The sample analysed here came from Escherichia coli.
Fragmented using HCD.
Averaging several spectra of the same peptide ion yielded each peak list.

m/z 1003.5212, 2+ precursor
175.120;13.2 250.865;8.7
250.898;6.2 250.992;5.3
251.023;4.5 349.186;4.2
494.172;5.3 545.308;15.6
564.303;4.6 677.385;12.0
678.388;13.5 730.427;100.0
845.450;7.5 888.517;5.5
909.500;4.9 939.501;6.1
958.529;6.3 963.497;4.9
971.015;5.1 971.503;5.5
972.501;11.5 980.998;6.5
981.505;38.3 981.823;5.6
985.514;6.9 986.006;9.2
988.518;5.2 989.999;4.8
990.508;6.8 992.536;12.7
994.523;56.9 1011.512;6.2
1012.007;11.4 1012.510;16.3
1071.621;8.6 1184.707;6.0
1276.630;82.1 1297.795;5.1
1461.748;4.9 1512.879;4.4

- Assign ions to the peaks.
  175.12 [y(1)+ +R]; 349.19 [y(3)+ +SS]; 545.31 [y(5)+ +PV]; 730.43 [y(7)+ +GK]; 845.45 [y(8)+ +D]; 1071.62 [y(10)+ +LI]; 1184.71 [y(11)+ +I]; 1297.80 [y(12)+ +L]; 1512.88 [y(14)+ +NT]; 909.50 [y(17)++ +GPE(na)]; 494.17 [b(5)+]; 1276.63 [b(12)+]; 1461.75 [b(14)+ +GK]; 994.52 [precursor-H2O++]

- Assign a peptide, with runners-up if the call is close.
  1) GMGPENTLILIDGKPVSSR with a sodium ion in place of a proton (+21.982 Da); the site is not settled | 0.99

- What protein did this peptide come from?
  Ferrienterobactin receptor (fepA, P05825), residues 98 to 116.

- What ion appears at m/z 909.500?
  m/z: 909.500 | Ion: y(17)++ | Description: the last 17 residues (GPENTLILIDGKPVSSR), charge 2+